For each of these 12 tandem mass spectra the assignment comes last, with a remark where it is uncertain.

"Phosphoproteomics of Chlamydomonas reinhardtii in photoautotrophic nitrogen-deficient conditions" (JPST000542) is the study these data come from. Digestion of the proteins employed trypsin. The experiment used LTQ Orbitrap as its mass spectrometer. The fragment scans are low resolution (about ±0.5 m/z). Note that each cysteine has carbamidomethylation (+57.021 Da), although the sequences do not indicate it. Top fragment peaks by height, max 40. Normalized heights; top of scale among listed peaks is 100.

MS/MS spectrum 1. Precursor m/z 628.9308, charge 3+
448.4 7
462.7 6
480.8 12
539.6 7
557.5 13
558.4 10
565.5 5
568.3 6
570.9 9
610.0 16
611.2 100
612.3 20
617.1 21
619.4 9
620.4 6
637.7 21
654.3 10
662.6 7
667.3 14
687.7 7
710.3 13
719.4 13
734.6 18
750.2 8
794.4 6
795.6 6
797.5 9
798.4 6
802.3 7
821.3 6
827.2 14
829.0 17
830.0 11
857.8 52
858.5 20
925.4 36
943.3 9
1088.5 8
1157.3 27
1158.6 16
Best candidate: LTGDS[Phospho]ELEYSVYDEGK [toss-up] or LT[Phospho]GDSELEYSVYDEGK [toss-up]
Explained peaks under the best match: 448.4 [y4+], 480.8 [y8++], 539.6 [b10-H3PO4++], 611.2 [y5+], 612.3 [y5+ isotope], 637.7 [b11++], 710.3 [y6+], 719.4 [b12++], 797.5 [y7+], 798.4 [y7+ isotope], 821.3 [b15-H3PO4++], 925.4 [b8+], 1088.5 [b9+]

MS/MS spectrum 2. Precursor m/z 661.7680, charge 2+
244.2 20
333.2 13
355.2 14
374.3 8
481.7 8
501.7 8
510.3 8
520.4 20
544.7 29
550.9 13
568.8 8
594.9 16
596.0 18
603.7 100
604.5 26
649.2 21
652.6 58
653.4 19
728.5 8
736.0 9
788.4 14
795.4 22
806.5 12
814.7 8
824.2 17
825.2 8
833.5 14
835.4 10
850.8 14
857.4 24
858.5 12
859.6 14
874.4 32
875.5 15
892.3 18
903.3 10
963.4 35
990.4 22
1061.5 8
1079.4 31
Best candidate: FGQSS[Phospho]SEFEPK [likely] or FGQS[Phospho]SSEFEPK [long shot] or FGQSSS[Phospho]EFEPK [long shot]
Explained peaks under the best match: 244.2 [y2+], 333.2 [b3+], 355.2 [y3-H2O+], 520.4 [y4+], 550.9 [y9-H2O++], 649.2 [y5+], 652.6 [parent-H2O++], 903.3 [y7+], 990.4 [y8+], 1061.5 [b9-H2O+], 1079.4 [b9+]

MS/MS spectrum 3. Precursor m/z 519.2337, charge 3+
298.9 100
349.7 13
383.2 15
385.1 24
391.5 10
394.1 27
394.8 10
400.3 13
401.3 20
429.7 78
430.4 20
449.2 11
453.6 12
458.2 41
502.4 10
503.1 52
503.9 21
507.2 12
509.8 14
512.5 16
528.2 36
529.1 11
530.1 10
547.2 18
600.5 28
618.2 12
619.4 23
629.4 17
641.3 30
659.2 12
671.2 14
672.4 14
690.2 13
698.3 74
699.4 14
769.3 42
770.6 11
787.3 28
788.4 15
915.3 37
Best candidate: ISAEEEQAGLDVS[Phospho]K [near certain]
Explained peaks: 349.7 [y6++], 383.2 [b4-H2O+], 385.1 [y7++ or b7-H2O++], 394.1 [b7++], 400.3 [y8-H3PO4++], 401.3 [b4+], 429.7 [b8++], 449.2 [y8++ or b9-H2O++], 458.2 [b9++], 528.2 [y4+], 529.1 [y4+ isotope], 629.4 [y12-H3PO4++], 641.3 [y5+], 659.2 [b6+], 698.3 [y6+], 699.4 [y6+ isotope], 769.3 [y7+], 787.3 [b7+], 788.4 [b7+ isotope], 915.3 [b9+]

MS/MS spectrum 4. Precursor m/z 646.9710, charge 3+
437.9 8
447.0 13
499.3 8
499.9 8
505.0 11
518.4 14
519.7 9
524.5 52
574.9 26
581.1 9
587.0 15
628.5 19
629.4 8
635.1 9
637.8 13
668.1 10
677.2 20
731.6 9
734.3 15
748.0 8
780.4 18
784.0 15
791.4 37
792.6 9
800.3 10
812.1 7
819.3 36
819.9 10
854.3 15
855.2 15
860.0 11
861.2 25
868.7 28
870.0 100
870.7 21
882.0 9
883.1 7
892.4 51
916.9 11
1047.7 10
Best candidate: SLADRPFFITGESY[Phospho]AGK [likely] or SLADRPFFITGES[Phospho]YAGK [long shot]
Explained peaks under the best match: 447.0 [y8++], 518.4 [y4+ or y13+++], 524.5 [b9++], 574.9 [b10++], 668.1 [b12++], 734.3 [y6+], 791.4 [y7+], 868.7 [b15++], 870.0 [y15++], 892.4 [y8+], 1047.7 [b9+]

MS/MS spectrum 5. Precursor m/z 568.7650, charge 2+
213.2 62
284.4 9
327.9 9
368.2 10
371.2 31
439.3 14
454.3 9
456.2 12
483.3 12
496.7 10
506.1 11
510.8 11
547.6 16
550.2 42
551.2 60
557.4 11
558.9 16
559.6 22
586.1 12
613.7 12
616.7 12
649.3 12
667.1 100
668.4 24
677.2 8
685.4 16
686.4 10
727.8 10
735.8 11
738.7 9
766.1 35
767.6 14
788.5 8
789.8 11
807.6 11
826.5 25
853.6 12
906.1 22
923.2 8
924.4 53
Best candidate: SLADS[Phospho]IVSAPP [likely] or S[Phospho]LADSIVSAPP [long shot]
Explained peaks under the best match: 213.2 [y2+], 284.4 [y3+], 371.2 [y4+], 456.2 [b5-H3PO4+], 559.6 [parent-H2O++], 649.3 [b6-H2O+], 667.1 [b6+], 766.1 [b7+], 826.5 [b9-H3PO4+], 924.4 [b9+]

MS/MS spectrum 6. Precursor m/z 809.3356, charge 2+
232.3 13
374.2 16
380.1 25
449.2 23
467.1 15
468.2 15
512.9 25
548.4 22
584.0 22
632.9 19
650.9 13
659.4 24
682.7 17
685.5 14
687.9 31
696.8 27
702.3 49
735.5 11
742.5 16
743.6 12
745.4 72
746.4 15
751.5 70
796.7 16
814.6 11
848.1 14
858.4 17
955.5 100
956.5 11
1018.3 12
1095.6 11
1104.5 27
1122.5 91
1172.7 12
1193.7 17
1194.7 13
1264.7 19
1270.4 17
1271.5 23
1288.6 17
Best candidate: S[Phospho]SVAAS[Phospho]PLGGEQAAGR [likely] or SS[Phospho]VAAS[Phospho]PLGGEQAAGR [long shot]
Explained peaks under the best match: 232.3 [y2+], 374.2 [y4+], 512.9 [y11-H3PO4++], 548.4 [y12-H3PO4++], 584.0 [y13-H3PO4++], 632.9 [y13++], 745.4 [y8+], 746.4 [y8+ isotope], 858.4 [y9+], 955.5 [y10+], 956.5 [y10+ isotope], 1095.6 [y12-H3PO4+], 1104.5 [y11-H2O+], 1122.5 [y11+], 1193.7 [y12+], 1194.7 [y12+ isotope], 1264.7 [y13+], 1288.6 [b14-H3PO4+]

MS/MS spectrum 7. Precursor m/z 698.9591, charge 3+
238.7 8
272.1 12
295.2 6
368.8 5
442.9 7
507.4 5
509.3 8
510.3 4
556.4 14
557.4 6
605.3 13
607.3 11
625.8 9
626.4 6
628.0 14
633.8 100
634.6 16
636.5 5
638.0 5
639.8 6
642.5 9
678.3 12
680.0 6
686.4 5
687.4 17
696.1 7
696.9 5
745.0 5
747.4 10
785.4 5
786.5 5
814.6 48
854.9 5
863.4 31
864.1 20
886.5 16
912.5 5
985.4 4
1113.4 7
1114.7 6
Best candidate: ALGREDEDVQHS[Phospho]APAS[Phospho]PR [near certain]
Explained peaks: 272.1 [y2+], 442.9 [y8-H3PO4++], 509.3 [y5-H3PO4+ or b5-H2O+], 605.3 [y10++], 607.3 [y5+], 625.8 [b11++], 642.5 [b6+], 678.3 [y6+], 696.1 [b13-H3PO4++], 747.4 [y7-H3PO4+], 863.4 [b16-H3PO4++], 886.5 [b8+], 985.4 [b9+], 1113.4 [b10+]

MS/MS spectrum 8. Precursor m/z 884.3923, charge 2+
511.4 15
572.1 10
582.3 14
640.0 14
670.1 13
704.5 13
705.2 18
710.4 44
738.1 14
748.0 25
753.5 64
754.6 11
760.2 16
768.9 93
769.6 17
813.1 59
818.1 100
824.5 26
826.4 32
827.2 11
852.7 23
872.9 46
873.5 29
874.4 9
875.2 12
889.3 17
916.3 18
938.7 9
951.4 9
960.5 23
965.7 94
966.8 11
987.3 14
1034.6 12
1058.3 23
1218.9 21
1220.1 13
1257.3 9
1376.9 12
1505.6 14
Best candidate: RLLQAQAALS[Phospho]DEEED [near certain]
Explained peaks: 511.4 [b4+], 582.3 [b5+], 640.0 [b12-H3PO4++], 704.5 [b13-H3PO4++], 705.2 [y6-H3PO4+], 710.4 [b6+], 753.5 [b13++ or a7+], 768.9 [b14-H3PO4++], 818.1 [b14++], 824.5 [a8+], 852.7 [b8+], 875.2 [parent-H2O++], 889.3 [y8-H3PO4+], 916.3 [y7+], 960.5 [y9-H3PO4+], 965.7 [b9+], 966.8 [b9+ isotope], 987.3 [y8+], 1034.6 [b10-H3PO4+], 1058.3 [y9+], 1257.3 [y11+], 1505.6 [b13+]

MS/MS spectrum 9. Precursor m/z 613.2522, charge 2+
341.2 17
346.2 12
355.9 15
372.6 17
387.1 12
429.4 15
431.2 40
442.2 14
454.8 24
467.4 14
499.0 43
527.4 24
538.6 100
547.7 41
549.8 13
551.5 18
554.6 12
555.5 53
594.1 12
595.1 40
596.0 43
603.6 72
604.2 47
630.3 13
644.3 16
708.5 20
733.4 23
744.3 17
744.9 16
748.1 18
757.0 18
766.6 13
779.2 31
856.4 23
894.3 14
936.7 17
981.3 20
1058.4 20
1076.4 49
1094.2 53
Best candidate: [Gln->pyro-Glu]-QSGS[Phospho]GDIADSLL [toss-up] or [Gln->pyro-Glu]-QS[Phospho]GSGDIADSLL [long shot]
Explained peaks under the best match: 595.1 [b6+], 604.2 [parent-H2O++], 779.2 [b8+], 894.3 [b9+], 981.3 [b10+], 1076.4 [b11-H2O+]

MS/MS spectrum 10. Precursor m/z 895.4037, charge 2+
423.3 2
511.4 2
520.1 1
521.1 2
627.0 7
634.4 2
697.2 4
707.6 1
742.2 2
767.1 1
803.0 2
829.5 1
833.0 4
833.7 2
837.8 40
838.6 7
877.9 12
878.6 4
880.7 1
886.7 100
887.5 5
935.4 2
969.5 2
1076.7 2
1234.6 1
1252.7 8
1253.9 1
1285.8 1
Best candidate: QGS[Phospho]ANPGYGGGGPVNLHK [very likely]
Explained peaks: 511.4 [y4+], 521.1 [b5-NH3+], 627.0 [y13++], 803.0 [y16++], 878.6 [y9+], 886.7 [parent-H2O++], 969.5 [b10+], 1252.7 [y13+]

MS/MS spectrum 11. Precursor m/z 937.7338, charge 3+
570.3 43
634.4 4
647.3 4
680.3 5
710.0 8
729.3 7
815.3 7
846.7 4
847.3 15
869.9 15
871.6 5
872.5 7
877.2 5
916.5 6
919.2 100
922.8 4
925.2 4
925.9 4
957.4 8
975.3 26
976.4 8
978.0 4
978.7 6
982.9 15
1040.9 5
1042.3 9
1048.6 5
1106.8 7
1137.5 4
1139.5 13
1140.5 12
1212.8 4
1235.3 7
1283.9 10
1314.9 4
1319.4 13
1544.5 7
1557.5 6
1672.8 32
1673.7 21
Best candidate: [Gln->pyro-Glu]-QEQYDEAKPGS[Phospho]FTQPANQEGPEAAR [very likely] or [Gln->pyro-Glu]-QEQYDEAKPGSFT[Phospho]QPANQEGPEAAR [long shot]
Explained peaks under the best match: 570.3 [y11++], 634.4 [y12++], 647.3 [b5+], 729.3 [y7+], 815.3 [y22+++], 847.3 [b7+], 869.9 [y17-H3PO4++], 919.2 [y17++], 957.4 [b8-H2O+], 975.3 [b8+], 976.4 [b8+ isotope], 978.0 [b17++], 982.9 [y18++], 1042.3 [y10+ or b18++], 1139.5 [y11+], 1283.9 [b23++], 1319.4 [b24++], 1544.5 [b13+], 1672.8 [b14+], 1673.7 [b14+ isotope]

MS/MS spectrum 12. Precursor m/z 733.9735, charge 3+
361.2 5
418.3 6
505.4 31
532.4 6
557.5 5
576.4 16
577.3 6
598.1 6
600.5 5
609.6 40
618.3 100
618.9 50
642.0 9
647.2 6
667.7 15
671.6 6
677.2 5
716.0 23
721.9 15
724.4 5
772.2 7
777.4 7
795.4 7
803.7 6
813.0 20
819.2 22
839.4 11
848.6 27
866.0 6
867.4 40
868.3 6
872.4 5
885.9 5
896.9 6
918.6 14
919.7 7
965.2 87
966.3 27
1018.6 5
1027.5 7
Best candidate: S[Phospho]PPPDEYVPDGFDGAASAEAK [very likely]
Explained peaks: 361.2 [b4-H3PO4+], 418.3 [y4+], 505.4 [y5+], 576.4 [y6+], 577.3 [y6+ isotope], 618.3 [y13++], 642.0 [b12-H3PO4++], 647.2 [y7+], 667.7 [y14++], 777.4 [b14++], 803.7 [b15-H2O++], 813.0 [b15++], 819.2 [y9+], 839.4 [b16-H2O++], 848.6 [b16++], 867.4 [b8-H3PO4+], 868.3 [b8-H3PO4+ isotope], 918.6 [b18-H2O++], 965.2 [b8+], 1027.5 [b20++]